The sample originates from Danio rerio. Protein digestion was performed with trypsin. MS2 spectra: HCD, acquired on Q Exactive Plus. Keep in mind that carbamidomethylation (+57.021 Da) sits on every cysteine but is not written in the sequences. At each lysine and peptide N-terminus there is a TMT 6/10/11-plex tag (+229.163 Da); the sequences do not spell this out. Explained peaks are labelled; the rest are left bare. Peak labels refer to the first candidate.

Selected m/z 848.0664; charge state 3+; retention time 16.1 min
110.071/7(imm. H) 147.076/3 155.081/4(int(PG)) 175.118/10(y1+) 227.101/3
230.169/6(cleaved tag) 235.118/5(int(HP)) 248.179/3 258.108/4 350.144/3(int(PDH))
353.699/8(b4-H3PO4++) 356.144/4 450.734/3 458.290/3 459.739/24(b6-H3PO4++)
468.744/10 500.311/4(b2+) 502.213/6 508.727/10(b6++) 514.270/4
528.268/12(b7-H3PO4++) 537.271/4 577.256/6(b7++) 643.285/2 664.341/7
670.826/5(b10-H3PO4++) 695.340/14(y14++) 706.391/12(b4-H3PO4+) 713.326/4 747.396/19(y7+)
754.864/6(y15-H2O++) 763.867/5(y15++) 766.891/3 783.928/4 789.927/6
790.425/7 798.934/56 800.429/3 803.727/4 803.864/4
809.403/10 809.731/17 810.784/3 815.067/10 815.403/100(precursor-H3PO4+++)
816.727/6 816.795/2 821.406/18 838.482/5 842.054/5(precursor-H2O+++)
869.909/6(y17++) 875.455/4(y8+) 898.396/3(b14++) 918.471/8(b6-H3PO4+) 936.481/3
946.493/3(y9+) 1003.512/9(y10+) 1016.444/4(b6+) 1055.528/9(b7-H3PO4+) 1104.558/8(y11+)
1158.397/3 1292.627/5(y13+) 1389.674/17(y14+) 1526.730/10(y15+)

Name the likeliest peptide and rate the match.
1. NRHS[+79.9663]PDHPGMTGAQPSTSSLR (0.99)

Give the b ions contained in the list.
b2, b6, b7 and b14.

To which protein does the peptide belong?
Mediator of RNA polymerase II transcription subunit 19-B (med19b, Q6DRL8), residues 220 to 240.

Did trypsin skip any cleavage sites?
The peptide has 1, after R2.